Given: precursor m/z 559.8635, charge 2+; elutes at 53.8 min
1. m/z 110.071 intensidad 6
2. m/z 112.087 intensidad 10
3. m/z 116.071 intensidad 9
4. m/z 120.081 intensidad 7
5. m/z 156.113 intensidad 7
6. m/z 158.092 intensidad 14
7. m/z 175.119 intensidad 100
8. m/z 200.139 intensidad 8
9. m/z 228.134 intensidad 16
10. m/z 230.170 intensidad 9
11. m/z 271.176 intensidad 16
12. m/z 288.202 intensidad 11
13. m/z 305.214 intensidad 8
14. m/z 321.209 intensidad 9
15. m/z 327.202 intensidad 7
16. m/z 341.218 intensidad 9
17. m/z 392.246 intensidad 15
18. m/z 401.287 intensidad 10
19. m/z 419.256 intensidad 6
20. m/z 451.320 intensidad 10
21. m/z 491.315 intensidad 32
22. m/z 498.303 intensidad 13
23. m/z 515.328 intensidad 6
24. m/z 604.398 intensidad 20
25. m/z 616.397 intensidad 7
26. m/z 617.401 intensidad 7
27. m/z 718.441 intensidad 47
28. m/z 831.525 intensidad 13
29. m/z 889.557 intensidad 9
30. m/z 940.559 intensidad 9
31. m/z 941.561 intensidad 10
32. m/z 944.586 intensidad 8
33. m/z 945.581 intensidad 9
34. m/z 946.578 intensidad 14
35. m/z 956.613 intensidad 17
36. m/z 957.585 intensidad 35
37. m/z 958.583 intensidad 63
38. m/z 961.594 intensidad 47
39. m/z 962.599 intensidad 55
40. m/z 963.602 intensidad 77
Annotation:
immonium R-NH3 112.09
y1-NH3 158.09
y1 175.12
y2-NH3 271.18
y2 288.20
whole tag 305.21
internal VIN 327.20
internal INL 341.22
b1 392.25
y3 401.29
b2 491.32
y4-NH3 498.30
y4 515.33
b3 604.40
b4 718.44
b5 831.53
Plausible peptides:
* (tmtpro)-SVINLLR [0.99]
Formula: C44[13C]7H92N12[15N]2O13 | Error: -1.7 ppm | Share of listed intensity explained: 42% | Bond coverage: 6 of 6 | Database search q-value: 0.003 | Order not shown by the fragments: none

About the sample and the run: Species of origin: Homo sapiens. Protein digestion was performed with trypsin. Instrument: Q Exactive (fragmentation by HCD).